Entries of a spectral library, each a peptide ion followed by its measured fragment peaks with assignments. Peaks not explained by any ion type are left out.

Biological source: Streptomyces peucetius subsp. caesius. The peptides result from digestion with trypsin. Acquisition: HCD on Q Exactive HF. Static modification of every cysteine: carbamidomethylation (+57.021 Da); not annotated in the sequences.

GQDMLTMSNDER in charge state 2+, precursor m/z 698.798
101.071	0.07 <imm. Q>
104.053	0.04 <imm. M>
112.087	0.07 <imm. R-NH3>
157.109	0.03 <y1-H2O>
158.092	0.09 <a2>
169.061	0.29 <b2-NH3>
175.119	0.54 <y1>
186.088	0.41 <b2>
215.139	0.04 <int. LT>
219.080	0.13 <int. MS>
244.092	0.05 <int. QD>
247.075	0.13 <int. DM>
283.104	0.05 <b3-H2O>
284.088	0.32 <b3-NH3>
286.151	0.05 <y2-H2O>
287.135	0.06 <y2-NH3>
301.115	0.76 <b3>
304.162	0.68 <y2>
402.162	0.03 <y3-NH3>
415.127	0.05 <b4-NH3>
419.189	0.06 <y3>
432.159	0.04 <b4>
533.232	0.06 <y4>
603.235	0.05 <y5-NH3>
620.265	0.31 <y5>
751.301	0.40 <y6>
834.338	0.08 <y7-H2O>
835.326	0.03 <y7-NH3>
852.352	1.00 <y7>
947.429	0.07 <y8-H2O>
948.419	0.04 <y8-NH3>
965.440	0.45 <y8>
1211.509	0.24 <y10>
Match confidence: almost certain

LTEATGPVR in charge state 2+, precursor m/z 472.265
70.066	0.07 <imm. P>
72.081	0.06 <imm. V>
74.061	0.13 <imm. T>
84.045	0.04 <imm. E-H2O>
86.097	1.00 <imm. L/I>
102.055	0.10 <imm. E>
155.081	0.04 <int. GP>
158.092	0.03 <y1-NH3>
173.092	0.05 <int. AT>
175.119	0.29 <y1>
187.144	0.53 <a2>
197.128	0.37 <b2-H2O>
203.103	0.13 <int. TE-CO>
213.087	0.04 <int. TE-H2O>
215.139	0.25 <b2>
231.098	0.16 <int. TE>
302.134	0.05 <int. TEA>
326.171	0.13 <b3-H2O>
354.215	0.05 <y3-NH3>
371.241	0.12 <y3>
411.237	0.07 <y4-NH3>
428.262	0.33 <y4>
529.310	0.50 <y5>
582.336	0.05 <y6-H2O>
600.347	0.47 <y6>
711.385	0.05 <y7-H2O>
729.388	0.46 <y7>
830.435	0.14 <y8>
Match confidence: almost certain

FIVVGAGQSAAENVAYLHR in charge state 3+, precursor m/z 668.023
158.092	0.10 <y1-NH3>
175.119	0.47 <y1>
186.087	0.16 <int. GAG>
228.134	0.06 <int. VGA>
233.165	1.00 <a2>
256.165	0.10 <int. VVG>
261.160	0.74 <b2>
312.178	0.22 <y2>
360.228	0.20 <b3>
425.260	0.16 <y3>
588.322	0.20 <y4>
659.360	0.29 <y5>
859.463	0.13 <b9>
872.465	0.25 <y7>
1001.519	0.21 <y8>
1072.556	0.28 <y9>
1143.580	0.24 <y10>
1230.627	0.33 <y11>
Match confidence: almost certain

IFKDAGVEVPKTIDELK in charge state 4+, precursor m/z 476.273
147.113	0.50 <y1>
233.164	0.25 <a2>
260.197	0.63 <y2>
371.230	0.22 <y3-H2O>
389.240	0.18 <y3>
463.269	0.15 <y8-H2O++>
472.276	0.51 <y8++>
504.267	0.25 <y4>
617.352	0.14 <y5>
632.336	0.18 <b6>
700.384	0.22 <y6-H2O>
718.399	0.74 <y6>
846.486	0.15 <y7>
925.527	0.10 <y8-H2O>
943.547	1.00 <y8>
Match confidence: almost certain

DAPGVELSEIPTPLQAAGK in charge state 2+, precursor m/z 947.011
141.103	0.03 <int. AP-CO>
147.113	0.07 <y1>
155.082	0.23 <int. PG>
159.076	0.05 <a2>
169.097	0.04 <int. AP>
183.150	0.03 <int. IP-CO>
187.071	0.04 <b2>
204.135	0.07 <y2>
211.143	0.05 <int. IP>
229.118	0.05 <int. VE>
243.134	0.04 <int. EL>
254.149	0.21 <int. PGV>
275.171	0.07 <y3>
284.125	0.04 <b3>
312.154	0.03 <int. ELS-H2O>
323.135	0.03 <b4-H2O>
330.167	0.03 <int. ELS>
339.204	0.11 <int. PLQ>
341.146	0.14 <b4>
346.209	0.12 <y4>
383.193	0.37 <int. PGVE>
410.242	0.05 <int. PLQA>
412.220	0.05 <a5>
440.209	0.10 <b5>
457.243	0.05 <y5-NH3>
474.267	0.11 <y5>
481.278	0.07 <int. PLQAA>
496.281	0.16 <int. PGVEL>
537.304	0.05 <int. PTPLQ>
569.257	0.05 <b6>
608.337	0.06 <int. PTPLQA>
682.346	0.05 <b7>
684.406	0.39 <y7>
785.453	0.03 <y8>
853.980	0.03 <y17++>
864.489	0.07 <y9-H2O>
882.507	1.00 <y9>
995.590	0.19 <y10>
1011.506	0.03 <b10>
1124.624	0.09 <y11>
1211.668	0.19 <y12>
1324.744	0.12 <y13>
1453.800	0.11 <y14>
Match confidence: highly likely

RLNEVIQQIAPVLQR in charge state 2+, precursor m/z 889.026
157.109	0.09 <y1-H2O>
158.093	0.11 <y1-NH3>
175.119	0.74 <y1>
286.151	0.07 <y2-NH3>
399.238	0.12 <y3-NH3>
485.287	0.06 <a4>
496.253	0.06 <b4-NH3>
513.278	0.13 <b4>
595.354	0.14 <y5-NH3>
612.384	0.07 <y5>
683.427	0.12 <y6>
853.497	0.08 <b7>
880.014	0.07 <prec-H2O++>
880.514	1.00 <prec-NH3++>
924.566	0.07 <y8>
1052.620	0.09 <y9>
1094.620	0.06 <b9>
1165.667	0.32 <b10>
1264.779	0.13 <y11>
1361.804	0.09 <b12>
1474.873	0.10 <b13>
1602.934	0.11 <b14>
1603.949	0.11 <b14 13C>
1620.961	0.09 <y14>
Match confidence: almost certain